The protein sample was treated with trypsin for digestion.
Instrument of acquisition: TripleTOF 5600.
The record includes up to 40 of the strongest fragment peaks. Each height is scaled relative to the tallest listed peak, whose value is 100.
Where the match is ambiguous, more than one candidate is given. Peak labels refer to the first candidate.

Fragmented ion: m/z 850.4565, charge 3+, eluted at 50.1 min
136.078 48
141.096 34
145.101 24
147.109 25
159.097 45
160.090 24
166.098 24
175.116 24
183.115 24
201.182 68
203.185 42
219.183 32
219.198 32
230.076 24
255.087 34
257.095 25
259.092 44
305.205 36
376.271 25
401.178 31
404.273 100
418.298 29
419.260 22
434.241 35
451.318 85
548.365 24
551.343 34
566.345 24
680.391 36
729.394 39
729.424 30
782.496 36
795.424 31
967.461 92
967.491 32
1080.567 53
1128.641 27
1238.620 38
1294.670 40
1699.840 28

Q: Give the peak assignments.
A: y1 451.32, y2 566.35, y3 729.39, b1 404.27, b2 551.34, b3 680.39, b4 795.42, b6 967.46, b7 1080.57, imm(Y) 136.08

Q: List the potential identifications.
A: {"(+304.21)-VFEDGDLQTLGLLDYDK(+304.21)": "confident, 99%"}

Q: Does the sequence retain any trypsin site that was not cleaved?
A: Missed sites: 0.